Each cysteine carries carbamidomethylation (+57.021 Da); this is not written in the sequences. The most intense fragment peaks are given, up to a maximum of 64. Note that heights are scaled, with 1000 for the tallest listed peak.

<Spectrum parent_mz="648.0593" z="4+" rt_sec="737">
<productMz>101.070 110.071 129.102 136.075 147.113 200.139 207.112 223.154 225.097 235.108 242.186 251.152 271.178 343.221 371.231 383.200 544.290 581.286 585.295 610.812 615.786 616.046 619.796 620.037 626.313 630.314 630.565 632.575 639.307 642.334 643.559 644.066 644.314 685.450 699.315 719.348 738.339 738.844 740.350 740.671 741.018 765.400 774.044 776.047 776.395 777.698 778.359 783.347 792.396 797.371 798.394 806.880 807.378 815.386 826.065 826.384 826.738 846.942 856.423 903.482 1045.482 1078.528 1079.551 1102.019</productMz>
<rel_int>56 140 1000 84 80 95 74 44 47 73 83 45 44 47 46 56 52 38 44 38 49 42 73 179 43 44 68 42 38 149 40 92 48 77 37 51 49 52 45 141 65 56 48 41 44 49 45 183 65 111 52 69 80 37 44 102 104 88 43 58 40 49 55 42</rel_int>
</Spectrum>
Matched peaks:
mz,ion
147.113,y1
765.400,y6
383.200,y6++
738.339,y13++
740.350,y18+++
783.347,y19+++
826.065,y20+++
242.186,b2
371.231,b3
129.102,y1-H2O
643.559,precursor-H2O++++
101.070,Imm-Q
110.071,Imm-H
136.075,Imm-Y
738.844,y13++ M+1
Likeliest peptide: IKEWYEKHGN(+0.98)SHQGEPRDYSK
P(correct): 50%
Next best: IKEWYEKHGNSHQ(+0.98)GEPRDYSK, 30%; IKEWYEKHGNSHQGEPRDYSK via the M+1 peak, 10%

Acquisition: Organism(s): Homo sapiens. Proteins were cut into peptides with trypsin. The fragmentation method was HCD.